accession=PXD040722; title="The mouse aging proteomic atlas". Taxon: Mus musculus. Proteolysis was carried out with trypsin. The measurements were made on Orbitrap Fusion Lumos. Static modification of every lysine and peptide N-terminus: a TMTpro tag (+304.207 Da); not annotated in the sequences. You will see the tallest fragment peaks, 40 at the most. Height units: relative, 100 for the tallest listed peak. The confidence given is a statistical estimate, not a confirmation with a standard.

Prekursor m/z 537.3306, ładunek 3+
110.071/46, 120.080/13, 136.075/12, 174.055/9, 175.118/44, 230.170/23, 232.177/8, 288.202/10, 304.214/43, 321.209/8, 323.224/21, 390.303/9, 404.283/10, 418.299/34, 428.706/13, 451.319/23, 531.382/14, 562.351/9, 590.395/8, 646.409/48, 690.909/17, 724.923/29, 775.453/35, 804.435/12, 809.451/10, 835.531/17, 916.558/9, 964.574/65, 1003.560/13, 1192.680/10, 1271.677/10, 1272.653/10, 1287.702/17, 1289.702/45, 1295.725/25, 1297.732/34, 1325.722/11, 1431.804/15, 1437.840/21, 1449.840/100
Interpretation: ILDEVEKR (0.99)
Mods: only the fixed ones | Formula: C59[13C]14H126N14[15N]4O21 | Precursor mass error: +0.2 ppm | Explained intensity: 38% | Cleavages seen: 6 of 7 | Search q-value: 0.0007 | Neutral mass: 1608.970 Da | Order not shown by the fragments: V5-E6
Peak assignments: y1 = 175.12, y2++ = 304.21, a1 = 390.30, b1 = 418.30, b2 = 531.38, y2-NH3 = 590.40, b3 = 646.41, b4 = 775.45, y4 = 835.53, y5 = 964.57, b6 = 1003.56, y7 = 1192.68